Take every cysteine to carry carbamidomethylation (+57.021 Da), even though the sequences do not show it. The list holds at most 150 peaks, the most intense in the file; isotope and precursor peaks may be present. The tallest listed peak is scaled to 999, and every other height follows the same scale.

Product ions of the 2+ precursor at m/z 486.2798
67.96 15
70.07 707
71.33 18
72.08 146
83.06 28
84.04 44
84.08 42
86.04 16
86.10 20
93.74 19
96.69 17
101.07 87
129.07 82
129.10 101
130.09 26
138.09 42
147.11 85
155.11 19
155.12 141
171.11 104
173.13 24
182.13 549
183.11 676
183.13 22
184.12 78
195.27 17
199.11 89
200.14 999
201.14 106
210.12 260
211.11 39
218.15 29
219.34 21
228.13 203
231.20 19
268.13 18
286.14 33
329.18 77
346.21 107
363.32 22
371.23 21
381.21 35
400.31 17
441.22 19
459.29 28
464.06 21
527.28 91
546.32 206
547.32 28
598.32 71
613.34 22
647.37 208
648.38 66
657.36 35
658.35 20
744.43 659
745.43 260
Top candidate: QVPTSLQAK - 0.99
Monoisotopic mass: 970.5447 Da | Share of listed intensity explained: 71% | From protein: CagA (cagA, Q8KZH7) | Species: Helicobacter pylori | Measured neutral mass: 970.545 Da | Residues the ladder does not order: Q1-V2
Peaks accounted for: 70.07 (immonium P) | 72.08 (immonium V) | 84.04 (immonium Q-NH3) | 84.08 (immonium K-NH3) | 86.10 (immonium L/I) | 101.07 (a1+) | 129.10 (y1-H2O+) | 130.09 (y1-NH3+) | 147.11 (y1+) | 171.11 (PT-CO internal) | 199.11 (PT internal) | 200.14 (a2+) | 201.14 (a2+ isotope) | 210.12 (b2-H2O+) | 211.11 (b2-NH3+) | 218.15 (y2+) | 228.13 (b2+) | 268.13 (PTS-H2O internal) | 286.14 (PTS internal) | 329.18 (y3-NH3+) | 346.21 (y3+) | 459.29 (y4+) | 527.28 (PTSLQ internal) | 546.32 (y5+) | 547.32 (y5+ isotope) | 598.32 (PTSLQA internal) | 647.37 (y6+) | 648.38 (y6+ isotope) | 744.43 (y7+) | 745.43 (y7+ isotope)

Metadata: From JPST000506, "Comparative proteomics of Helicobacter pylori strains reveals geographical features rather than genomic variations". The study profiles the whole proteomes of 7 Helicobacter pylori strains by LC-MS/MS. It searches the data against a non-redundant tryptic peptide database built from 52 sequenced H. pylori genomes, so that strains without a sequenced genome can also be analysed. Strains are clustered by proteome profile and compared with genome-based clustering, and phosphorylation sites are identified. The proteins had been digested by trypsin.